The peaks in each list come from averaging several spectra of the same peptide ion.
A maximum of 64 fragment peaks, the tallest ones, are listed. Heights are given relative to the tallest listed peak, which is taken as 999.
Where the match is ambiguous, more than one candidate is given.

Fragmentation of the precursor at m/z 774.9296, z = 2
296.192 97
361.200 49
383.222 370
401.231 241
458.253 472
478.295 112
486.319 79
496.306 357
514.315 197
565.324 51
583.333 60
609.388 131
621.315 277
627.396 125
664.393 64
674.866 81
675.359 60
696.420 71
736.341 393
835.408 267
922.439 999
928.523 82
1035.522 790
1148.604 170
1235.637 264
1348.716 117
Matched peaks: y3 at 361.200; y4 at 458.253; y5 at 621.315; y6 at 736.341; y7 at 835.408; y8 at 922.439; y9 at 1035.522; y10 at 1148.604; y11 at 1235.637; y12 at 1348.716; y12^2+ at 674.866; b4 at 401.231; b5 at 514.315; b6 at 627.396; b9 at 928.523; b3-H2O at 296.192; b4-H2O at 383.222; b5-H2O at 496.306; b6-H2O at 609.388; b7-H2O at 696.420; a5 at 486.319; y12^2+ isotope at 675.359
Best match: TVLSILSVDYPVDK [99%]
Molecular formula: C71H117N15O23
Theoretical neutral mass: 1547.8447 Da
Share of listed intensity explained: 95%
Residues whose order the peaks leave open: T1-V2, V12-K14

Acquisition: Biological source: Zea mays. Fragment ions were generated by CID.